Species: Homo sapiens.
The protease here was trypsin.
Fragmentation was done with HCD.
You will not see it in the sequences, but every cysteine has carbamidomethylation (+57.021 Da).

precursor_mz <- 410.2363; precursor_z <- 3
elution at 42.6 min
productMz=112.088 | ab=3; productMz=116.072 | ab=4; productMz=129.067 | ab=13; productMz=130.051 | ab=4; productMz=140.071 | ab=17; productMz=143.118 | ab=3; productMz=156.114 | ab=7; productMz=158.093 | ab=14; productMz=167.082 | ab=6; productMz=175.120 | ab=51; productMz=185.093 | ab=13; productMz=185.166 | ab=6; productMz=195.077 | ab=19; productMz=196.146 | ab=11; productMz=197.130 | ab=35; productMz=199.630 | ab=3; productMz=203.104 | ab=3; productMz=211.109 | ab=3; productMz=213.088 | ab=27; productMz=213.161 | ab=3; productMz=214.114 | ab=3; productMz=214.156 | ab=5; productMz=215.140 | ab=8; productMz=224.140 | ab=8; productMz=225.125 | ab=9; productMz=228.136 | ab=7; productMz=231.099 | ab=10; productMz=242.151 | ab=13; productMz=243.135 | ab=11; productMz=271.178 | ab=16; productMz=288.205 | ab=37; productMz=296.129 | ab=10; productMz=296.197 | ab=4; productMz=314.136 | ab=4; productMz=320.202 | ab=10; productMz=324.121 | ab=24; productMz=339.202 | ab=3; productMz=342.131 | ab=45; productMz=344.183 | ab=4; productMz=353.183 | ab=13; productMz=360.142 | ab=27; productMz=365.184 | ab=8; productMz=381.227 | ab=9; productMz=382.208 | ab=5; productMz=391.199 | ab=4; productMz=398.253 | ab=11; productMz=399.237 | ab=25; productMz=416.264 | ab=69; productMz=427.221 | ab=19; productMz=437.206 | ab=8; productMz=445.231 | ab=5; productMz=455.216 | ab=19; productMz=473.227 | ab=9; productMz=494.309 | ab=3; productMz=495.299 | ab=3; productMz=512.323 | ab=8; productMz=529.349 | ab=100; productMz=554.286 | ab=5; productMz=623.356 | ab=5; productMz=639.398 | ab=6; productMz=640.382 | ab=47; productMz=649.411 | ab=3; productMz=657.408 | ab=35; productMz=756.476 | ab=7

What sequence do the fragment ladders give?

In neutral form, the 3+ precursor at m/z 410.2363 has a mass of 1227.687 Da.

From the C-terminus, the y series, with water plus one proton (19.018) as its origin:
y1 175.120: +156.102 = R
y2 288.205: +113.085 = L/I
y3 416.264: +128.059 = Q
y4 529.349: +113.085 = L/I
y5 657.408: +128.059 = Q
y6 756.476: +99.068 = V
From the last y ion up to MH+: 472.22 = an open gap

b-ion ladder, read starting at the N-terminus, from a single proton (1.007):
b2 231.099: +230.092 = possibly E + T, or M + V
b3 360.142: +129.043 = E
b4 473.227: +113.085 = L/I

Reading, N- to C-terminus: [230.092]ELVQLQLR (unresolved stretches are given as masses). L = Leu or Ile.

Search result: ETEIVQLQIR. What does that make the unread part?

230.092 = ET (calculated 230.090)
Its calculated mass is 1227.682 Da, and the precursor gives 1227.687.

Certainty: 99%
Matched peaks: 112.088 -> imm R-NH3, 158.093 -> y1-NH3, 175.120 -> y1, 185.166 -> internal IV-CO, 203.104 -> a2, 213.088 -> b2-H2O, 213.161 -> internal IV, 214.156 -> internal QL-CO, 215.140 -> internal EI-CO, 225.125 -> internal EI-H2O, 228.136 -> internal VQ, 231.099 -> b2, 242.151 -> internal QL, 243.135 -> internal EI, 271.178 -> y2-NH3, 288.205 -> y2, 342.131 -> b3-H2O, 344.183 -> internal TEI, 360.142 -> b3, 398.253 -> y3-H2O, 399.237 -> y3-NH3, 416.264 -> y3, 445.231 -> a4, 455.216 -> b4-H2O, 473.227 -> b4, 512.323 -> y4-NH3, 529.349 -> y4, 554.286 -> b5-H2O, 640.382 -> y5-NH3, 657.408 -> y5, 756.476 -> y6